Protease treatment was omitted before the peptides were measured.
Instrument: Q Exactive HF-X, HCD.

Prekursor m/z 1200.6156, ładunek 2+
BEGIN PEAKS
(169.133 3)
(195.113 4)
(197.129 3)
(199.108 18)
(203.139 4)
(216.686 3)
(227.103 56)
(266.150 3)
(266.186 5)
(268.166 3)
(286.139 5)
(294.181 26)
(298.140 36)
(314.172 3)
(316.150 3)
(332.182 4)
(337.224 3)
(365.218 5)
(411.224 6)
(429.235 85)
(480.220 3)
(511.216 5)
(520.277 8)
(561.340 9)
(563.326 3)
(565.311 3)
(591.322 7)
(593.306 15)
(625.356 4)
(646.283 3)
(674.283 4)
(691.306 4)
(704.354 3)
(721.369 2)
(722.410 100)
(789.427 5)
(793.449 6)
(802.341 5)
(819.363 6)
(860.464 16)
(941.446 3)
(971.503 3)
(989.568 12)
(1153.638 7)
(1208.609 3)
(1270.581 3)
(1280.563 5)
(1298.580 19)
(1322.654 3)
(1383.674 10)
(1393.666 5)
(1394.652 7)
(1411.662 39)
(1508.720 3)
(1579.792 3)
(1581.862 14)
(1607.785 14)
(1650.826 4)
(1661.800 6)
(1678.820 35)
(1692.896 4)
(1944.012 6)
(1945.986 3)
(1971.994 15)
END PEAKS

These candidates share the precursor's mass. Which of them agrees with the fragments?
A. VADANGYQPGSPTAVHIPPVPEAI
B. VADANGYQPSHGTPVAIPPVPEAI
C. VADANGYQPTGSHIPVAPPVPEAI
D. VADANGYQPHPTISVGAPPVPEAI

Answer: C (VADANGYQPTGSHIPVAPPVPEAI). The b and y ions that match come to 11 for A, 12 for B, 17 for C and 13 for D.

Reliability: 99%
Ion assignments: 203.139 y2, 332.182 y3, 429.235 y4, 625.356 y6, 722.410 y7, 793.449 y8, 989.568 y10, 1581.862 y16, 286.139 b3, 691.306 b7, 819.363 b8, 1298.580 b13, 1411.662 b14, 1508.720 b15, 1607.785 b16, 1678.820 b17, 1971.994 b20, 314.172 y3-H2O, 411.224 y4-H2O, 1692.896 y17-NH3, 511.216 b6-NH3, 674.283 b7-NH3, 802.341 b8-NH3, 1280.563 b13-H2O, 1661.800 b17-NH3, 1270.581 a13, 1383.674 a14, 1579.792 a16, 1650.826 a17, 1944.012 a20, 169.133 internal PV-CO, 195.113 internal PP, 197.129 internal PV, 199.108 internal PT, 227.103 internal PE, 266.150 internal APP, 268.166 internal PVA, 294.181 internal PPV, 298.140 internal PEA, 365.218 internal PVAP, 480.220 internal PTGSH, 520.277 internal PPVPE, 561.340 internal PVAPPV, 593.306 internal PTGSHI